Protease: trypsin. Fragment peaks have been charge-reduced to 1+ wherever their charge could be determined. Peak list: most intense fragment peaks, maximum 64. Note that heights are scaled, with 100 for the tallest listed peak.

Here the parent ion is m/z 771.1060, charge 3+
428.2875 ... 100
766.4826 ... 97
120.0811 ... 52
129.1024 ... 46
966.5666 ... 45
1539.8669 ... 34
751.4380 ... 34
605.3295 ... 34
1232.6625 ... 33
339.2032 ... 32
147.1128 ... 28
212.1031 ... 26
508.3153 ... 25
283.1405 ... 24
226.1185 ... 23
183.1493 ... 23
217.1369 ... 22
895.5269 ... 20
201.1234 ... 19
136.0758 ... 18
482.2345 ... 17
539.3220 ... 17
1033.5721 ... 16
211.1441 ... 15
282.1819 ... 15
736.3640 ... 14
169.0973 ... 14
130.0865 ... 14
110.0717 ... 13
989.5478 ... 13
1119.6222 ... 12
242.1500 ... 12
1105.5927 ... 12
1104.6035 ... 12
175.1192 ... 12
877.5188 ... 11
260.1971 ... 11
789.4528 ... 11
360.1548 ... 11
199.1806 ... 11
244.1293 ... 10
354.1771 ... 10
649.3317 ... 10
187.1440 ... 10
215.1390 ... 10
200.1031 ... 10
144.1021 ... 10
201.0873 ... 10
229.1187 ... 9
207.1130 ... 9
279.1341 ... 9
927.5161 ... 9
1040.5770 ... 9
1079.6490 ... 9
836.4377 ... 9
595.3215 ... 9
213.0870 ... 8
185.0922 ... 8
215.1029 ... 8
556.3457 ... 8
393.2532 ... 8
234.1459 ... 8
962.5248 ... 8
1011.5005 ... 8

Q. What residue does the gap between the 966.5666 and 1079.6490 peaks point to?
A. The gap is 113.0824, which matches leucine or isoleucine (L/I), residue mass 113.0841.

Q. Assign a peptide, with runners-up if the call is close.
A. DKPPSLLPNAAQIAEPIQPAIK (very strong, 99%)

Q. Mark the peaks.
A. 428.29 -> y4, 766.48 -> y7, 129.10 -> y1-H2O, 966.57 -> y9, 751.44 -> b7, 1232.66 -> b12, 339.20 -> internal PIQ, 147.11 -> y1, 212.10 -> internal PN, 508.32 -> internal PPSLL, 283.14 -> internal PNA, 226.12 -> b2-H2O, 183.15 -> internal LP-CO, 895.53 -> y8, 201.12 -> internal SL, 482.23 -> internal PNAAQ, 539.32 -> y5-NH3, 1033.57 -> b10, 211.14 -> internal LP, 282.18 -> internal PAI, 169.10 -> internal PA, 130.09 -> y1-NH3, 242.15 -> internal QI, 1104.60 -> b11, 877.52 -> y8-H2O, 260.20 -> y2, 244.13 -> b2, 354.18 -> internal PNAA, 200.10 -> internal AQ, 201.09 -> internal AE, 1079.65 -> y10, 595.32 -> internal PNAAQI, 185.09 -> internal PS, 556.35 -> y5, 962.52 -> b9

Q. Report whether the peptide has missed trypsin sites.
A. None present.

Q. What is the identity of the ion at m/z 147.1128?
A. That peak, m/z 147.1128, is y1: the last residue (K), charge 1+.

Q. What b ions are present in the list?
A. b2, b7, b9, b10, b11 and b12.